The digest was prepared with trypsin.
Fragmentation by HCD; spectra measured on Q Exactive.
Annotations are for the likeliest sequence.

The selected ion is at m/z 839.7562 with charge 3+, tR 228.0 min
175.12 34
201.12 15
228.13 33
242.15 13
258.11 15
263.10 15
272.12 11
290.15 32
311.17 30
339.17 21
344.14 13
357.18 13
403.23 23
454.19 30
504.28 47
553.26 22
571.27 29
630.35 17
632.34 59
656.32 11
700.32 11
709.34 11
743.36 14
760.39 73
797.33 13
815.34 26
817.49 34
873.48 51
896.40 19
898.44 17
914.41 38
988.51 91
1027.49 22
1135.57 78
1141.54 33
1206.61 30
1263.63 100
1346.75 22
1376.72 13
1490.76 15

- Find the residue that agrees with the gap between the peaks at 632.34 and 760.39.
  They sit 128.05 apart, and that matches glutamine (Q) (residue mass 128.06).

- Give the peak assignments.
  175.12,y1+ +R
290.15,y2+ +D
403.23,y3+ +L
504.28,y4+ +T
632.34,y5+ +Q
760.39,y6+ +Q
873.48,y7+ +L
988.51,y8+ +D
1135.57,y9+ +F
1206.61,y10+ +A
1263.63,y11+ +G
1376.72,y12+ +L
1490.76,y13+ +N
258.11,b3+ +EAG
357.18,b4+ +V
571.27,b6+ +DV
700.32,b7+ +E
815.34,b8+ +D
914.41,b9+ +V
1027.49,b10+ +L
1141.54,b11+ +N
339.17,b4-H2O+
454.19,b5-H2O+
553.26,b6-H2O+
797.33,b8-H2O+
896.40,b9-H2O+
228.13,internal LN
242.15,internal LQ
263.10,internal FD
272.12,internal GVD
344.14,internal DVE

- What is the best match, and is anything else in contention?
  EAGVDVEDVLNLGAFDLQQTLDR (prob. 0.99)

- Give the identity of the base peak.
  Identity of m/z 1263.63: y11+ - the last 11 residues (GAFDLQQTLDR), charge 1+.